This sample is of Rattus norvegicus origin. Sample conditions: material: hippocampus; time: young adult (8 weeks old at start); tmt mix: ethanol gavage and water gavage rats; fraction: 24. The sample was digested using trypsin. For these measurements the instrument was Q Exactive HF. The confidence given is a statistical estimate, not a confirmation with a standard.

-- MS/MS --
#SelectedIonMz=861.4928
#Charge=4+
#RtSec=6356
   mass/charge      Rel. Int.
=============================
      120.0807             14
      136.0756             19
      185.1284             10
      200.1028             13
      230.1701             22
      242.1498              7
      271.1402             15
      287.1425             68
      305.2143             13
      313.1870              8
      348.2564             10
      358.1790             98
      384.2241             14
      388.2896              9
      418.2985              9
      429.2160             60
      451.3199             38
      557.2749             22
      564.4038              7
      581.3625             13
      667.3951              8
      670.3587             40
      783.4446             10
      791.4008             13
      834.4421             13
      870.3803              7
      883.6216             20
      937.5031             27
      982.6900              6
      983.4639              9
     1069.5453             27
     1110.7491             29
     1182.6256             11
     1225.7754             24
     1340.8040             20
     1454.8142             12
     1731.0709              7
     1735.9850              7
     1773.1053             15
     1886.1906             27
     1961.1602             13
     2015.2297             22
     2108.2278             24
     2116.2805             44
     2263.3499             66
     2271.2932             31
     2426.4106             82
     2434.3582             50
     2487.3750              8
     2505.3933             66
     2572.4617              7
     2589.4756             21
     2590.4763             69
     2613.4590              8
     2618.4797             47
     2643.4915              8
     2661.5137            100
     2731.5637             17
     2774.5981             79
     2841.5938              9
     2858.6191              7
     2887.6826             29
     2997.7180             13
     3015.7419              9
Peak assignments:
* 451.3199 = y1 +K(+304.21)
* 883.6216 = y2 +K(+304.21)
* 982.6900 = y3 +V
* 1110.7491 = y4 +Q
* 1225.7754 = y5 +D
* 1340.8040 = y6 +D
* 1773.1053 = y7 +K(+304.21)
* 1886.1906 = y8 +L
* 2015.2297 = y9 +E
* 2116.2805 = y10 +T
* 2263.3499 = y11 +F
* 2426.4106 = y12 +Y
* 2589.4756 = y13 +Y
* 287.1425 = b2 +(+42.01)-MI
* 358.1790 = b3 +A
* 429.2160 = b4 +A
* 557.2749 = b5 +Q
* 670.3587 = b6 +L
* 783.4446 = b7 +L
* 2572.4617 = y13-NH3
* 2643.4915 = y14-NH3
* 2997.7180 = y17-NH3
* 185.1284 = int(IA)
* 200.1028 = int(AQ)
* 242.1498 = int(QL)
* 271.1402 = int(AAQ)
* 313.1870 = int(AQL)
* 384.2241 = int(IAAQ)
* 120.0807 = imm F
* 136.0756 = imm Y
* 305.2143 = tag ion
Putative peptide: (+42.01)-MIAAQLLAYYFTELK(+304.21)DDQVK(+304.21)K(+304.21)
How sure: 99%
Formula: C141[13C]21H259N29[15N]6O43S | Error: +0.5 ppm | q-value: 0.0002 | From protein: Hexokinase-1 (Hk1, P05708) | Protein positions: 1-21 | Taxon: Rattus norvegicus | Measured neutral mass: 3441.942 Da | Order not shown by the fragments: M1-I2